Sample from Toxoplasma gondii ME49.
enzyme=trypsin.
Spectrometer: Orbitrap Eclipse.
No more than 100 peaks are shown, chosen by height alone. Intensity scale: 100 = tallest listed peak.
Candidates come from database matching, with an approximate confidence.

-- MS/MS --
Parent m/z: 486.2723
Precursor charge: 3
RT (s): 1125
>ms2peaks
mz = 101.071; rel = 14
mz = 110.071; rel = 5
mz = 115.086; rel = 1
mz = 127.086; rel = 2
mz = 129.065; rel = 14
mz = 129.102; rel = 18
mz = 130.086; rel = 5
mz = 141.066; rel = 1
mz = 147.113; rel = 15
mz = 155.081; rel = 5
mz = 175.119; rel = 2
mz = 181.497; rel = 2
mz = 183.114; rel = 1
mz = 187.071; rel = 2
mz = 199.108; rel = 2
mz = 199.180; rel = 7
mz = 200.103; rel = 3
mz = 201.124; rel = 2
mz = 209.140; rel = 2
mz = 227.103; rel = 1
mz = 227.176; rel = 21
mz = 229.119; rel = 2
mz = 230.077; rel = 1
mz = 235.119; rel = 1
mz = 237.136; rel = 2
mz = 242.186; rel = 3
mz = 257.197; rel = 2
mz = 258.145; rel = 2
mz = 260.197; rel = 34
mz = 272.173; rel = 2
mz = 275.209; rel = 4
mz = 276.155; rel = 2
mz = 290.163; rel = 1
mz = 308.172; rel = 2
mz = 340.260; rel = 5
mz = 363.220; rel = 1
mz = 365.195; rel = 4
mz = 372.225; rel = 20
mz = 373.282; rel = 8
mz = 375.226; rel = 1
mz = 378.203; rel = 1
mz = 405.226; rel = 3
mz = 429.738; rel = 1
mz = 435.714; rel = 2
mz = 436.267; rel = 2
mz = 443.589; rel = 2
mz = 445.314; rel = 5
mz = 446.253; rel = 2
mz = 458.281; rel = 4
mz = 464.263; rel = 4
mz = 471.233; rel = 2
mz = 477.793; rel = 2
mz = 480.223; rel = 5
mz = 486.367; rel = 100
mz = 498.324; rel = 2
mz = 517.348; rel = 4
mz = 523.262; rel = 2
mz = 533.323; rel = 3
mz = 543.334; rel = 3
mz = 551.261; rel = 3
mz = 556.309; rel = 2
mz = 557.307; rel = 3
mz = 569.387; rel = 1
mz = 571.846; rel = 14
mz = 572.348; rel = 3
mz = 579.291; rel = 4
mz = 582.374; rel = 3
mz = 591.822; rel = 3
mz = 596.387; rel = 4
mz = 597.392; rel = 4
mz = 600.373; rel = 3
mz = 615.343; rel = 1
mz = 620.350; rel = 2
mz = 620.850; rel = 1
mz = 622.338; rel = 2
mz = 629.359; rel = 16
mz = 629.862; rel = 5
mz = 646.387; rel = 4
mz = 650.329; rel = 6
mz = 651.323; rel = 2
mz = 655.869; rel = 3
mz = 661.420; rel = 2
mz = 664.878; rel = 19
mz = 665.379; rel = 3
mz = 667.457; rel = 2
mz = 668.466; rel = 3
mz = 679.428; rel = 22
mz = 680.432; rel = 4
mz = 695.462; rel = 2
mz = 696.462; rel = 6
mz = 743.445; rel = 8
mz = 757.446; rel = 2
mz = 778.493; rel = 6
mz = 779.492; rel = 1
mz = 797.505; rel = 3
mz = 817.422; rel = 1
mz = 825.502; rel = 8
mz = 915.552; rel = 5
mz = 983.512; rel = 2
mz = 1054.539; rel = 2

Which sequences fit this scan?
GAADGGLHVPHGIKK [0.99]

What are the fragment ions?
147.113 y1, 275.209 y2, 445.314 y4, 582.374 y5, 679.428 y6, 778.493 y7, 915.552 y8, 458.281 y8(2+), 543.334 y10(2+), 571.846 y11(2+), 629.359 y12(2+), 664.878 y13(2+), 443.589 y13(3+), 129.065 b2, 200.103 b3, 129.102 y1-H2O, 130.086 y1-NH3, 257.197 y2-H2O, 620.350 y12-H2O(2+), 655.869 y13-H2O(2+), 101.071 a2, 230.077 int DGG, 308.172 int GLH, 365.195 int GGLH, 405.226 int PHGI, 436.267 int HGIK, 533.323 int PHGIK, 110.071 imm H, 572.348 y11(2+)+i, 620.850 y12-H2O(2+)+i, 629.862 y12(2+)+i, 665.379 y13(2+)+i, 680.432 y6+i, 779.492 y7+i